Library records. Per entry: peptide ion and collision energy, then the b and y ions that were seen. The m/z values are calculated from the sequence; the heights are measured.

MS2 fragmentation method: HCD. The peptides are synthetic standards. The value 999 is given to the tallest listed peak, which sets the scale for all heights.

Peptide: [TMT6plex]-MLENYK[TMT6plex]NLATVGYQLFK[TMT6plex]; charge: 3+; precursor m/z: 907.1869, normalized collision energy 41
[361.211,859] (b1)
[376.276,999] (y1)
[474.295,400] (b2)
[523.344,709] (y2)
[603.337,370] (b3)
[619.354,260] (b6++)
[636.428,450] (y3)
[676.376,829] (b7++)
[717.380,260] (b4)
[732.918,430] (b8++)
[764.487,170] (y4)
[768.436,370] (b9++)
[818.960,270] (b10++)
[868.495,50] (b11++)
[880.444,190] (b5)
[897.005,210] (b12++)
[927.550,90] (y5)
[984.572,330] (y6)
[1184.688,80] (y8)
[1255.725,50] (y9)
[1351.744,40] (b7)

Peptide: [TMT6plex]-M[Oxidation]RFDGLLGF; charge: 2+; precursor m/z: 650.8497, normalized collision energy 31
[166.086,639] (y1)
[223.108,919] (y2)
[336.192,220] (y3)
[377.206,40] (b1)
[398.205,999] (b4++)
[426.715,150] (b5++)
[483.257,539] (b6++)
[506.297,50] (y5)
[533.307,50] (b2)
[539.799,699] (b7++)
[568.310,410] (b8++)
[768.393,40] (y7)
[795.402,80] (b4)
[852.424,50] (b5)
[924.494,220] (y8)
[965.508,300] (b6)
[1078.592,310] (b7)
[1135.613,40] (b8)

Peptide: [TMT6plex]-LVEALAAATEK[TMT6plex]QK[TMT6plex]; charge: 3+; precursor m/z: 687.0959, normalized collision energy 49
[343.254,999] (b1)
[376.276,320] (y1)
[431.300,60] (y3++)
[442.323,390] (b2)
[495.821,10] (y4++)
[504.334,210] (y2)
[546.345,30] (y5++)
[571.365,699] (b3)
[581.863,30] (y6++)
[617.382,30] (y7++)
[642.402,579] (b4)
[652.901,30] (y8++)
[744.961,10] (y10++)
[755.486,250] (b5)
[826.524,210] (b6)
[861.592,60] (y3)
[897.561,100] (b7)
[968.598,40] (b8)
[990.635,20] (y4)
[1069.646,20] (b9)
[1091.682,40] (y5)
[1162.720,20] (y6)
[1233.757,20] (y7)
[1304.794,30] (y8)

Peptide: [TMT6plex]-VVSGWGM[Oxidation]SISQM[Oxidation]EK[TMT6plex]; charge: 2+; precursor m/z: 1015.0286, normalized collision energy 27
[329.239,989] (b1)
[376.276,859] (y1)
[428.307,999] (b2)
[505.318,210] (y2)
[515.339,480] (b3)
[572.361,380] (b4)
[652.354,150] (y3)
[758.440,440] (b5)
[780.412,100] (y4)
[815.461,130] (b6)
[850.913,130] (y13++)
[867.444,420] (y5)
[962.497,200] (b7)
[980.528,140] (y6)
[1049.529,80] (b8)
[1067.560,140] (y7)
[1162.613,180] (b9)
[1271.617,150] (y9)
[1514.718,70] (y11)
[1601.750,80] (y12)
[1653.781,70] (b13)
[1700.818,70] (y13)

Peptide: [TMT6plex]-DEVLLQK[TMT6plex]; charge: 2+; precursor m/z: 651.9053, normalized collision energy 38
[345.197,509] (b1)
[376.276,649] (y1)
[474.240,939] (b2)
[504.334,549] (y2)
[573.308,809] (b3)
[617.418,470] (y3)
[686.392,999] (b4)
[730.502,410] (y4)
[799.476,470] (b5)
[829.571,200] (y5)
[927.535,260] (b6)
[958.613,210] (y6)

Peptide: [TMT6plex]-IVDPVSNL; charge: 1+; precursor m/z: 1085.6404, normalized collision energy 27
[333.177,10] (y3)
[343.254,100] (b1)
[442.323,160] (b2)
[529.298,80] (y5)
[557.350,999] (b3)
[644.325,20] (y6)
[654.402,30] (b4)
[743.393,10] (y7)
[753.471,140] (b5)
[840.503,60] (b6)
[954.546,70] (b7)